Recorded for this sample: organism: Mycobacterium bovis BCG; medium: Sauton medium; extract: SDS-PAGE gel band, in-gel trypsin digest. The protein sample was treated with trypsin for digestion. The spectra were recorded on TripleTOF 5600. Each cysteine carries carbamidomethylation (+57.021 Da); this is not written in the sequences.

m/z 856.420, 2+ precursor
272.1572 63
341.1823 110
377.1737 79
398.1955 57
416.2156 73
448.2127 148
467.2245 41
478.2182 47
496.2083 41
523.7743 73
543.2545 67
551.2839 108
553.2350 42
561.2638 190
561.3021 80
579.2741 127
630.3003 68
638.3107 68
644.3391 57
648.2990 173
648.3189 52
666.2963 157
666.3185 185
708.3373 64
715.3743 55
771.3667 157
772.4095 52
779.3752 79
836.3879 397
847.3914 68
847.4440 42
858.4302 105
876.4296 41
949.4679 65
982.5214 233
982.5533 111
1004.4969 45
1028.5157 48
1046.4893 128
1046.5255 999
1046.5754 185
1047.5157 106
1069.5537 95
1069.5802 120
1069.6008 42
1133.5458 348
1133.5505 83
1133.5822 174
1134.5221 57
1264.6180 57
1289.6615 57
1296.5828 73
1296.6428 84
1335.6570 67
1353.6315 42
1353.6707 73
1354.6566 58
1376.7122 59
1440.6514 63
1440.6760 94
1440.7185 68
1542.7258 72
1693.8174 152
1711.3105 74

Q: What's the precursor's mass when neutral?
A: 1710.825 Da, calculated as (m/z − 1.00728) × 2.

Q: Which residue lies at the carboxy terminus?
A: Residue: arginine (R).

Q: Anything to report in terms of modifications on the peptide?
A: Yes, as follows: oxidation on M12.

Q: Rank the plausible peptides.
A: GLTSGYSPLGAM[Oxidation]IASDR (secure)

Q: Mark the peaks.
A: 377.17 (y3); 448.21 (y4); 561.30 (y5); 708.34 (y6); 779.38 (y7); 836.39 (y8); 949.47 (y9); 1046.53 (y10); 523.77 (y10(2+)); 1133.55 (y11); 1296.64 (y12); 1353.63 (y13); 1440.68 (y14); 771.37 (y15(2+)); 272.16 (b3); 416.22 (b5); 579.27 (b6); 666.32 (b7); 876.43 (b9); 1004.50 (b11); 1264.62 (b13); 1335.66 (b14); 644.34 (y6-64); 715.37 (y7-64); 982.52 (y10-64); 1028.52 (y10-18); 1069.55 (y11-64); 341.18 (b4-18); 398.20 (b5-18); 561.26 (b6-18); 648.30 (b7-18); 858.43 (b9-18); 1133.55 (b12-18); 551.28 (a6); 638.31 (a7); 847.39 (precursor-18(2+)); 1047.52 (y10 13C); 1354.66 (y13 13C)

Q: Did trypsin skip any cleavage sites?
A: No missed cleavages.